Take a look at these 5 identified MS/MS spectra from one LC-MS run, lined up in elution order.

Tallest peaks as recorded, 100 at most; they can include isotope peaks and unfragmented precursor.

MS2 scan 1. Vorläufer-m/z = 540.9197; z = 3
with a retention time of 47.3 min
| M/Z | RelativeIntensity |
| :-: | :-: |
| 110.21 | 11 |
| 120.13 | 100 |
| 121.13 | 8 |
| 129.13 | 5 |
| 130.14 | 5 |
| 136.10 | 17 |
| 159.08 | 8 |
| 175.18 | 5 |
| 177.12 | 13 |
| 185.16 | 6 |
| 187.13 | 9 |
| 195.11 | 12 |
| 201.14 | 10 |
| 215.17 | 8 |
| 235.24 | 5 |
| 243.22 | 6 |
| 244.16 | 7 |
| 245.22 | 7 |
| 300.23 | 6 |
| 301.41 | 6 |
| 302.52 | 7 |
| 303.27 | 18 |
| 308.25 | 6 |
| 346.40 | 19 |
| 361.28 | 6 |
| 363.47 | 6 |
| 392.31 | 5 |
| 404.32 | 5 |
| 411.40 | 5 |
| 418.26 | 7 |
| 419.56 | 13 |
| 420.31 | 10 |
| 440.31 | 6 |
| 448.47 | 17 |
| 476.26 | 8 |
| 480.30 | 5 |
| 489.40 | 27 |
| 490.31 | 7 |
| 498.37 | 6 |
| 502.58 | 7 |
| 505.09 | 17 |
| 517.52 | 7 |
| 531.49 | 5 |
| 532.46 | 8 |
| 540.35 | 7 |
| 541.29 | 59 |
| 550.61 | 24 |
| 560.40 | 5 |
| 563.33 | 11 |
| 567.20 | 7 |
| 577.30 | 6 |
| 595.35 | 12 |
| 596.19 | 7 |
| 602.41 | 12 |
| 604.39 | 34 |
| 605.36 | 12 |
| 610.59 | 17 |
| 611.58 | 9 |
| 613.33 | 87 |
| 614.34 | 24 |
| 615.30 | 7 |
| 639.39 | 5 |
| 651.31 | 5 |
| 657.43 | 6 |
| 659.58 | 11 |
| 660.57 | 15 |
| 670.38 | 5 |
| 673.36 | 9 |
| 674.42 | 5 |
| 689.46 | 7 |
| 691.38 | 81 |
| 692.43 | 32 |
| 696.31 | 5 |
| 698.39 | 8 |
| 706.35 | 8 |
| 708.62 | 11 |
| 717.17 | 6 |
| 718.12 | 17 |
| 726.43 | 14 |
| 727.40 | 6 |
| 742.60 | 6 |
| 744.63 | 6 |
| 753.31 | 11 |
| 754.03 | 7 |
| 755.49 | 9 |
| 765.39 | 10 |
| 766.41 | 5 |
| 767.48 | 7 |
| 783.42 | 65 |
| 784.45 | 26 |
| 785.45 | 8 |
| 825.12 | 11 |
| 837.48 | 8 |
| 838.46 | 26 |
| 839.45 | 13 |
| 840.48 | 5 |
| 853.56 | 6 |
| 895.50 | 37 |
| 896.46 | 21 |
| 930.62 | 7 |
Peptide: HGLCSDLGFSDADRK [90%]
What each peak is: imm. H (110.21), imm. F (120.13), y(1)-H2O (129.13), y(1)-NH3 (130.14), b(2)-H2O (177.12), b(2) (195.11), y(2) (303.27), b(3) (308.25), y(6) 2+ (346.40), b(8) 2+ (392.31), y(3) (418.26), y(8) 2+ (448.47), b(5)-H2O (480.30), y(4) (489.40), y(4) isotope (490.31), b(5) (498.37), y(9) 2+ (505.09), b(6)-H2O (595.35), b(12) 2+ (602.41), y(5) (604.39), y(5) isotope (605.36), b(6) (613.33), b(6) isotope (614.34), y(12) 2+ (657.43), y(6)-H2O (673.36), y(6) (691.38), y(6) isotope (692.43), b(7) (726.43), b(7) isotope (727.40), y(14) 2+ (742.60), b(8)-H2O (765.39), b(8)-H2O isotope (766.41), b(8) (783.42), b(8) isotope (784.45), y(7) (838.46), y(7) isotope (839.45), y(8) (895.50), y(8) isotope (896.46), b(9) (930.62)

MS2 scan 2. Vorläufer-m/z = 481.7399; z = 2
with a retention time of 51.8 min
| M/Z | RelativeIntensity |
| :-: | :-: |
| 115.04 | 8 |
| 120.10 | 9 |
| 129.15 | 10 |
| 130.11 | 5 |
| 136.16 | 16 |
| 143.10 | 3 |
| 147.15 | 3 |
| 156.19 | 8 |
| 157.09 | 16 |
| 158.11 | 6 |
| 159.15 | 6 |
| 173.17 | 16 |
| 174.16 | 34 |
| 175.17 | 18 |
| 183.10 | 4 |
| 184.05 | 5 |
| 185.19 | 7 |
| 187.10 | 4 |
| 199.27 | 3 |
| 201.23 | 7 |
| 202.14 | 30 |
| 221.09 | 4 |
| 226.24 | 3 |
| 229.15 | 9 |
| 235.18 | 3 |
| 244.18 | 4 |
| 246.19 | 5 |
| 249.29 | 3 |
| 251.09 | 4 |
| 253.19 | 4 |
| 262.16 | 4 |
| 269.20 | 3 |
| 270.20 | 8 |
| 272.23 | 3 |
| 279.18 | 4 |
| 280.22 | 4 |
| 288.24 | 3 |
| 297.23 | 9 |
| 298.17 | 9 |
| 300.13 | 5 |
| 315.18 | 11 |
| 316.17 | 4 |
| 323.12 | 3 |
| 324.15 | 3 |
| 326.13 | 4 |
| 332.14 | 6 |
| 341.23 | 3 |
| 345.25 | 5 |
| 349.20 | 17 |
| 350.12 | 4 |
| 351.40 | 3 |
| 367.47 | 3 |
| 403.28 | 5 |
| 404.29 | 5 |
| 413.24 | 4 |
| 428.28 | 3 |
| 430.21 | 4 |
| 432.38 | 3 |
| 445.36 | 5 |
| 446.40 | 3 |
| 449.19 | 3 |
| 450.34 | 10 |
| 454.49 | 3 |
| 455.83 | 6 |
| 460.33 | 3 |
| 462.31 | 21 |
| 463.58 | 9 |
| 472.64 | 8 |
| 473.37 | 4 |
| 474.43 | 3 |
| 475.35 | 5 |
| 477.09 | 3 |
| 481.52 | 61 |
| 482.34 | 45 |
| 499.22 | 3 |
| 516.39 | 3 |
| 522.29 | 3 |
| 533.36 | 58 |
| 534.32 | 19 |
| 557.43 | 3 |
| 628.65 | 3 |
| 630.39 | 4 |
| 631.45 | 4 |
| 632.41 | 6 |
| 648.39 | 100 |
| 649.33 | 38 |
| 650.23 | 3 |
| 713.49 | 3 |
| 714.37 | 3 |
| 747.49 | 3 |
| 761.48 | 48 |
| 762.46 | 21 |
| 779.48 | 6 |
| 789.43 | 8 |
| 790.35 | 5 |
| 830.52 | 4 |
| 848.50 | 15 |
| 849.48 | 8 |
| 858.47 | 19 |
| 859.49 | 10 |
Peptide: NSLDALCAR [90%]
What each peak is: y(1)-H2O (157.09), a(2) (174.16), y(1) (175.17), b(2)-H2O (184.05), b(2)-NH3 (185.19), b(2) (202.14), y(2)-NH3 (229.15), y(2) (246.19), b(3)-H2O (297.23), b(3)-NH3 (298.17), b(3) (315.18), y(3) (349.20), y(3) isotope (350.12), b(4)-NH3 (413.24), b(4) (430.21), y(4) (462.31), precursor-H2O 2+ (472.64), y(5) (533.36), y(5) isotope (534.32), y(6)-H2O (630.39), y(6) (648.39), y(6) isotope (649.33), y(7) (761.48), y(7) isotope (762.46), y(8)-H2O (830.52), y(8) (848.50), y(8) isotope (849.48)

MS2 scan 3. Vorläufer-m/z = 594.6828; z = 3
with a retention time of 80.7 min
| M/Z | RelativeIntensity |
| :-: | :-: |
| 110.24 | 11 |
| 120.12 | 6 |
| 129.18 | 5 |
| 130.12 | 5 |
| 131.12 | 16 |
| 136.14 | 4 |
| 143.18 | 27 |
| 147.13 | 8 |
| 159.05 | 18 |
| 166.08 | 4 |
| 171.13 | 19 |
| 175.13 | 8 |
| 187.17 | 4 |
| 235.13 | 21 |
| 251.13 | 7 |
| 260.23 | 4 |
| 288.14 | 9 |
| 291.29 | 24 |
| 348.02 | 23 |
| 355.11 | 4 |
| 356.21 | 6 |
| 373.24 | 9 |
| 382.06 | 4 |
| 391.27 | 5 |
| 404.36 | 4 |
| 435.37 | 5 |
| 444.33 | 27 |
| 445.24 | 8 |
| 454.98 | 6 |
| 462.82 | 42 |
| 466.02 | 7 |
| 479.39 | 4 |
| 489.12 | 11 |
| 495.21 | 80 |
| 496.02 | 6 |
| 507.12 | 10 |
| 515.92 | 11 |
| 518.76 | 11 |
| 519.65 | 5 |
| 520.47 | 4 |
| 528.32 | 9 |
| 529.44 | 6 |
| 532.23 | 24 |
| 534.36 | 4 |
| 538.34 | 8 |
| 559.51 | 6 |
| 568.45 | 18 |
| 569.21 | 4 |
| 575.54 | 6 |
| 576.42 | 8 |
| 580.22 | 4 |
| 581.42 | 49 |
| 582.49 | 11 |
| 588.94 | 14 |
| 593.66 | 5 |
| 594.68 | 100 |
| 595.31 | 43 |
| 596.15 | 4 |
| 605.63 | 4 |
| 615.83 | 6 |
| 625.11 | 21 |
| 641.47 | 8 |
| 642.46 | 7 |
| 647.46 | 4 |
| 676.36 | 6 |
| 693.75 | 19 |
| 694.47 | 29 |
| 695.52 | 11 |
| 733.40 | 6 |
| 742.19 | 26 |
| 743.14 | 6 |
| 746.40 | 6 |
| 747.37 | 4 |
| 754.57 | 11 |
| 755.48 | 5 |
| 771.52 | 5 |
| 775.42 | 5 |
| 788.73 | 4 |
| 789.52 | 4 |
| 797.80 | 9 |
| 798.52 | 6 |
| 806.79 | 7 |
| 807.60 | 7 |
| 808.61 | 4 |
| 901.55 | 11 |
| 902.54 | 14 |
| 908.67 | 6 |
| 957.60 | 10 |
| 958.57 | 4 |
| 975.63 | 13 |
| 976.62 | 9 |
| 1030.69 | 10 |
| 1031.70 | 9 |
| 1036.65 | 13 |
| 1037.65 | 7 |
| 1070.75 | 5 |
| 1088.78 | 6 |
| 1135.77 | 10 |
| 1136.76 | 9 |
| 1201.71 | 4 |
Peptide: GIEPHLVGATILHAVVR [99%]
Calculated monoisotopic mass: 1781.0312 Da; Share of listed intensity explained: 49%; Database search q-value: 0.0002; Order not shown by the fragments: G1-I2, G8-A9
What each peak is: imm. H (110.24), a(2) (143.18), b(2) (171.13), y(1) (175.13), y(3) 2+ (187.17), y(5) 2+ (291.29), y(3)-NH3 (356.21), y(3) (373.24), y(7) 2+ (404.36), y(4) (444.33), y(4) isotope (445.24), y(8) 2+ (454.98), y(13) 3+ (462.82), y(14) 3+ (495.21), y(10) 2+ (518.76), b(5) (534.36), y(15) 3+ (538.34), y(11) 2+ (568.45), y(5) (581.42), y(5) isotope (582.49), precursor-H2O 3+ (588.94), y(12) 2+ (625.11), b(6) (647.46), y(13) 2+ (693.75), y(6) (694.47), y(6) isotope (695.52), y(14) 2+ (742.19), b(7) (746.40), y(15) 2+ (806.79), y(8) (908.67), b(10) (975.63), b(10) isotope (976.62), y(10) (1036.65), y(10) isotope (1037.65), b(11) (1088.78), y(11) (1135.77), b(12) (1201.71)

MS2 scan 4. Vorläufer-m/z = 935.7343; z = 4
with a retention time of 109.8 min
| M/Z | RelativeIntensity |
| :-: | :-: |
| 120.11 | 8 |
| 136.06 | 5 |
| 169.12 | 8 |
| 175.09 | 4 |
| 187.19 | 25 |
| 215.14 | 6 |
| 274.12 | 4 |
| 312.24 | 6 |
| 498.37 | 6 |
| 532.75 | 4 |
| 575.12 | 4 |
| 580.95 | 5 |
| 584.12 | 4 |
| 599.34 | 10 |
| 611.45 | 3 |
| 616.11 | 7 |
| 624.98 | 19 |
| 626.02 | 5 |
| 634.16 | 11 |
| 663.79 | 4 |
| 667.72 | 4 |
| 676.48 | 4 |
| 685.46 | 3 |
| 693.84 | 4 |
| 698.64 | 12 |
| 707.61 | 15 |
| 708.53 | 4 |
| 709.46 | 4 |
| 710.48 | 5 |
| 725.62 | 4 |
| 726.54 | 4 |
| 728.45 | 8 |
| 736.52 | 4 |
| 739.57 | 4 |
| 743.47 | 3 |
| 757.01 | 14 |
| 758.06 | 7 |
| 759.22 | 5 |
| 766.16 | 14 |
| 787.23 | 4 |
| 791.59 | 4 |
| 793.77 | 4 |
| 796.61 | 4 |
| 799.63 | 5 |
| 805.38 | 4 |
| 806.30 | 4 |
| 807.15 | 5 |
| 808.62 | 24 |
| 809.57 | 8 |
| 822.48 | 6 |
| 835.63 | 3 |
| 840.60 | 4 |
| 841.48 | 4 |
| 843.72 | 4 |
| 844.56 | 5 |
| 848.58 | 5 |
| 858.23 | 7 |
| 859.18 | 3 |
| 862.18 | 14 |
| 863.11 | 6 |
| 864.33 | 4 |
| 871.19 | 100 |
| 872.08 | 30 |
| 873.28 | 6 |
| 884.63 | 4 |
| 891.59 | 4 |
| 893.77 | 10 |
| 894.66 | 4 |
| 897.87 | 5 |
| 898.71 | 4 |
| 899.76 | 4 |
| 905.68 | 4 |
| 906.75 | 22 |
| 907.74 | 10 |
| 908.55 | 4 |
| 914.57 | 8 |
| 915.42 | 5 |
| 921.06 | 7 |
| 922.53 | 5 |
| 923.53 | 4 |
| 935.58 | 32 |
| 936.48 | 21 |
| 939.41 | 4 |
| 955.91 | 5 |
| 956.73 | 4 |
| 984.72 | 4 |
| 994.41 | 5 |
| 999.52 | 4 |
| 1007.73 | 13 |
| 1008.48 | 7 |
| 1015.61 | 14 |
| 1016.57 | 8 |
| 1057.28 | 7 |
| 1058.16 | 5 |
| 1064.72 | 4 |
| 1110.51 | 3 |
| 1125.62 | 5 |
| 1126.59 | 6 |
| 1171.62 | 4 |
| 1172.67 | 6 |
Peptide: TIPVDSLGRPLETTFVCVAPLTGNSGVTWETSHVR [90%]
What each peak is: imm. F (120.11), a(2) (187.19), b(2) (215.14), b(3) (312.24), y(4) (498.37), y(5) (599.34), b(7) (726.54), y(6) (728.45), y(14) 2+ (766.16), y(16) 2+ (871.19), y(17) 2+ or b(17)-H2O 2+ (906.75), y(7) (914.57), y(7) isotope (915.42), y(19) 2+ (1007.73), y(8) (1015.61), y(8) isotope (1016.57), y(10) (1171.62)

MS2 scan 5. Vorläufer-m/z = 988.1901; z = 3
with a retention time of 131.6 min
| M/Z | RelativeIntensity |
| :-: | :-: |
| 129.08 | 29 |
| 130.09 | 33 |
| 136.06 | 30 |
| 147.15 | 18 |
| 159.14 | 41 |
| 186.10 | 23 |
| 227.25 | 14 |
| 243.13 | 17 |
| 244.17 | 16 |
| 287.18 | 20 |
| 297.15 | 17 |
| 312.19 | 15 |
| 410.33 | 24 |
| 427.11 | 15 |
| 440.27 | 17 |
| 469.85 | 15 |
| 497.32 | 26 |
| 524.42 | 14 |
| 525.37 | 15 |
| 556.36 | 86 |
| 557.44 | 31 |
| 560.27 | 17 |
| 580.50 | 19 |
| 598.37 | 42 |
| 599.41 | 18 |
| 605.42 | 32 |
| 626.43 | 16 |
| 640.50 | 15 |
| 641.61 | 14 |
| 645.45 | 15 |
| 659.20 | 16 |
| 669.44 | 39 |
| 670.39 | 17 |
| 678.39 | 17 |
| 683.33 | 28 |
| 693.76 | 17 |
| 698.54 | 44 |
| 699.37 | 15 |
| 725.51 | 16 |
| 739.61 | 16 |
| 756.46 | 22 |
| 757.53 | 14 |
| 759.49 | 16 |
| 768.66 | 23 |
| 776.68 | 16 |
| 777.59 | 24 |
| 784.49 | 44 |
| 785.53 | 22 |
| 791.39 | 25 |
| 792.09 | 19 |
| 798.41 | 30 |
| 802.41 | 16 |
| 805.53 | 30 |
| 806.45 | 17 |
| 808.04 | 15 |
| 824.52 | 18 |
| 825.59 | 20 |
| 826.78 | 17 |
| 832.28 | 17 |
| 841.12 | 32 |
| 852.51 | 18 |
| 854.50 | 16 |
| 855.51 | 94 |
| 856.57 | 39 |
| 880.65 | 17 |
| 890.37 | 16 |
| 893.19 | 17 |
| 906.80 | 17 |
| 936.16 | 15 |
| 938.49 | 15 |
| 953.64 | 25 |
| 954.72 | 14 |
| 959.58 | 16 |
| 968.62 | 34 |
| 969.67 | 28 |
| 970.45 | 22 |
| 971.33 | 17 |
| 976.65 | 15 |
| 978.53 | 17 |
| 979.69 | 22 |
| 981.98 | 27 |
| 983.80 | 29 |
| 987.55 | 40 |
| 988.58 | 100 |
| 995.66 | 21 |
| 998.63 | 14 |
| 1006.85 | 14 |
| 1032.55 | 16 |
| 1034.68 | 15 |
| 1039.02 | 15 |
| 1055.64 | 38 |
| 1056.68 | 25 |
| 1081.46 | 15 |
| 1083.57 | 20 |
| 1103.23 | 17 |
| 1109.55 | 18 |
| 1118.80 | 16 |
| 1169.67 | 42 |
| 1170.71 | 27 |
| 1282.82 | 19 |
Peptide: TGKPITPEAENAADWVLNSLADLPQAIK [99%]
Calculated monoisotopic mass: 2961.5448 Da; Share of listed intensity explained: 38%; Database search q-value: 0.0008; Order not shown by the fragments: T1-K3, P4-I5, P7-E8, E10-A12, A13-D14, P24-I27
What each peak is: y(1)-H2O (129.08), y(1) (147.15), b(3) (287.18), b(5) (497.32), y(5) (556.36), y(5) isotope (557.44), b(6) (598.37), b(6) isotope (599.41), b(12) 2+ (605.42), y(6) (669.44), y(6) isotope (670.39), b(7)-NH3 (678.39), b(14) 2+ (698.54), y(7) (784.49), y(7) isotope (785.53), b(15) 2+ (791.39), b(8) (824.52), b(16) 2+ (841.12), y(8) (855.51), y(8) isotope (856.57), y(9) (968.62), y(19) 2+ (1034.68), y(10) (1055.64), y(10) isotope (1056.68), y(11) (1169.67), y(11) isotope (1170.71), y(12) (1282.82)

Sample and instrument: Digestion was done with trypsin. MS instrument: Orbitrap Fusion | fragmentation: HCD. The fragment scans are low resolution (about ±0.5 m/z).